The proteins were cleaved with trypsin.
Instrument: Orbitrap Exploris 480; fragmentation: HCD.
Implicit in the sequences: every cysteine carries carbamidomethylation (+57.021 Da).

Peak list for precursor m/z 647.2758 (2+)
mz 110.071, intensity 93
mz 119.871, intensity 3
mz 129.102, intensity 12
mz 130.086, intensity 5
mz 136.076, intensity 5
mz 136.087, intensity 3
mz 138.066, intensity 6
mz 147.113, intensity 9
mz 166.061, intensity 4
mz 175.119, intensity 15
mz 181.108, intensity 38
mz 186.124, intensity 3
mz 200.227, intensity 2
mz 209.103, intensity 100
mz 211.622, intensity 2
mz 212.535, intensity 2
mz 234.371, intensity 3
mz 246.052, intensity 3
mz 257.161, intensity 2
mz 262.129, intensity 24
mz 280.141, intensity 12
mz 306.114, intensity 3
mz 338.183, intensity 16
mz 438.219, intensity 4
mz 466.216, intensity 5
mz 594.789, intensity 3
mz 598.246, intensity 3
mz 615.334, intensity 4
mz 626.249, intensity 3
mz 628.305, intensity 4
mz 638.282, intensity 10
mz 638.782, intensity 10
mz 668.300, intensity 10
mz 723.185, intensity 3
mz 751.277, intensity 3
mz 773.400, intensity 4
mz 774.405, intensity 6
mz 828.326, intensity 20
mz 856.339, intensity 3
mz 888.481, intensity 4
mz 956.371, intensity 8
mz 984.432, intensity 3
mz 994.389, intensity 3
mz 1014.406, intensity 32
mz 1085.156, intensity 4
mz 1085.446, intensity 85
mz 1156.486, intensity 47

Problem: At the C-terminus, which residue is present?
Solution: Arginine, R.

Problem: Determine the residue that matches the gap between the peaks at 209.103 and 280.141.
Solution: Gap of 71.038 observed, consistent with residue mass 71.037 for alanine (A).

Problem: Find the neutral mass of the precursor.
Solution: Taking the proton mass 1.00728 off the m/z and then multiplying by 2 gives 1292.537 Da.

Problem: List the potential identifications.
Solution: {"HAAWCSNEYR": 0.99}

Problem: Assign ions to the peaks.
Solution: 110.07 -> Imm-H, 136.08 -> Imm-Y, 175.12 -> y1, 181.11 -> a2, 209.10 -> b2, 262.13 -> b3-H2O, 280.14 -> b3, 338.18 -> y2, 466.22 -> b4, 626.25 -> b5, 668.30 -> y5, 828.33 -> y6, 956.37 -> b8, 1014.41 -> y7, 1085.45 -> y8, 1156.49 -> y9

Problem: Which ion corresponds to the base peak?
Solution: The ion b2 accounts for m/z 209.103: the first 2 residues (HA), charge 1+.

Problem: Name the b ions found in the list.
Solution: b2, b3, b4, b5 and b8.

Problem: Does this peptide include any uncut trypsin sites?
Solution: No, none.